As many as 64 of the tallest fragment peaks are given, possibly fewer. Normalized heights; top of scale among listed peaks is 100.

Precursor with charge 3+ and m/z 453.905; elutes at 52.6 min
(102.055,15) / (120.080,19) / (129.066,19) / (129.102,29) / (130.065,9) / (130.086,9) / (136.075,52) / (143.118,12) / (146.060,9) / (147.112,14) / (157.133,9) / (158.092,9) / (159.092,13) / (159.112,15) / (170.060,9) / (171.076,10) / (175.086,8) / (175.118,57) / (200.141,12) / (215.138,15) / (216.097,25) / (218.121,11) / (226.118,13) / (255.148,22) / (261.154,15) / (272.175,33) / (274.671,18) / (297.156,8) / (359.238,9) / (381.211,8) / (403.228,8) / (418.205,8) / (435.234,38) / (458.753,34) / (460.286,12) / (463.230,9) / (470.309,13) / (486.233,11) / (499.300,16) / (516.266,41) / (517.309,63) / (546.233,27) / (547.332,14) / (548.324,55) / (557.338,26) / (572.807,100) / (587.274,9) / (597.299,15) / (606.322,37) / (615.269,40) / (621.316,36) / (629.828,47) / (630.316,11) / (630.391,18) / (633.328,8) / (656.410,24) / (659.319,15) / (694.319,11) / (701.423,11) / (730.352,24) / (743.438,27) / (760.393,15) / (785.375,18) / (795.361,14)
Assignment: TNLDRPDLPYR (confidence 99%)
Mods: none
Chemical formula: C59H94N18O19
Protein: VOC domain-containing protein (AXG93_2953s1010, A0A176WMS5)
Species: Marchantia polymorpha
Observed mass: 1358.693 Da
Marked peaks: y1 at 175.12, y3 at 435.23, y3^2 at 218.12, y6 at 760.39, y7^2 at 458.75, y8^2 at 516.27, y9^2 at 572.81, y10^2 at 629.83, b2 at 216.10, y1-NH3 at 158.09, y3-NH3 at 418.21, y10-NH3^2 at 621.32, b7-NH3 at 795.36, imm(Y) at 136.08
Likely co-fragmented peptide: KEQC(cam)LALGTALR [z=3] - y3 at 359.24, y4 at 460.29, y5 at 517.31, b4 at 546.23, y6 at 630.39, b5 at 659.32, b6 at 730.35

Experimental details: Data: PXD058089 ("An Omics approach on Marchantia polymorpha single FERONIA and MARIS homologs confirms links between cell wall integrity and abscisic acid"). Origin (species): Marchantia polymorpha. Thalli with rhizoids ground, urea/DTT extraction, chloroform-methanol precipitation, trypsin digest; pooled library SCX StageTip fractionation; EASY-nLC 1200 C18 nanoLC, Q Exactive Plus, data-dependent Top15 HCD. Experimental condition: run type: fraction series; material: thallus with rhizoids; pooled conditions: Tak-1, Tak-2, Mpfer-1, Mpmri-1; extract: strong cation exchange fractionation; fraction: SCX fraction 8. Protein cleavage by trypsin. Tandem mass spectra were obtained on Q Exactive Plus by means of HCD fragmentation.